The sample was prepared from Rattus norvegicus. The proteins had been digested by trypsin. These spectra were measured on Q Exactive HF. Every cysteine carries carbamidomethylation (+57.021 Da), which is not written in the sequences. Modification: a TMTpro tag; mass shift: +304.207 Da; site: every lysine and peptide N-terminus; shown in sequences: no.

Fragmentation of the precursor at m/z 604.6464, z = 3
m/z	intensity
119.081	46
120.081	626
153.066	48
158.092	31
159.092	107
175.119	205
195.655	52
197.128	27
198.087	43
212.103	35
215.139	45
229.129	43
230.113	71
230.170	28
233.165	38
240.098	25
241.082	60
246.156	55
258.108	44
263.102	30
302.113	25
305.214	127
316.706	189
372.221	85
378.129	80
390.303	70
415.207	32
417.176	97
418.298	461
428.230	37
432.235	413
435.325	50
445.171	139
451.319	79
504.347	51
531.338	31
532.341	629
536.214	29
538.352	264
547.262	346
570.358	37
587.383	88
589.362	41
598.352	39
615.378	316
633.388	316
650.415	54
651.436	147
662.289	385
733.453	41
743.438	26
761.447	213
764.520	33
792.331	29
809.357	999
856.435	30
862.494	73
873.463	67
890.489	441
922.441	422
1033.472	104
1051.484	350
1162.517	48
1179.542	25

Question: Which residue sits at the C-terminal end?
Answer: It is arginine (R).

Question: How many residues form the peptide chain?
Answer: Residue count: 12.

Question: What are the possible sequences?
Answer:
1. LNTQEIFDDWAR 99%

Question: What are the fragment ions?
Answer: 120.081 [immonium F] | 158.092 [y1-NH3+] | 159.092 [immonium W] | 175.119 [y1+] | 212.103 [int(TQ-H2O)] | 229.129 [y2-NH3+] | 230.113 [int(TQ)] | 240.098 [int(QE-H2O)] | 246.156 [y2+] | 258.108 [int(QE)] | 263.102 [int(FD)] | 302.113 [int(DW)] | 305.214 [whole tag] | 378.129 [int(FDD)] | 390.303 [a1+] | 415.207 [y3-NH3+] | 418.298 [b1+] | 432.235 [y3+] | 504.347 [a2+] | 532.341 [b2+] | 547.262 [y4+] | 615.378 [b3-H2O+] | 633.388 [b3+] | 662.289 [y5+] | 733.453 [a4+] | 743.438 [b4-H2O+] | 761.447 [b4+] | 792.331 [y6-NH3+] | 809.357 [y6+] | 862.494 [a5+] | 873.463 [b5-NH3+] | 890.489 [b5+] | 922.441 [y7+] | 1033.472 [y8-H2O+] | 1051.484 [y8+] | 1162.517 [y9-NH3+] | 1179.542 [y9+]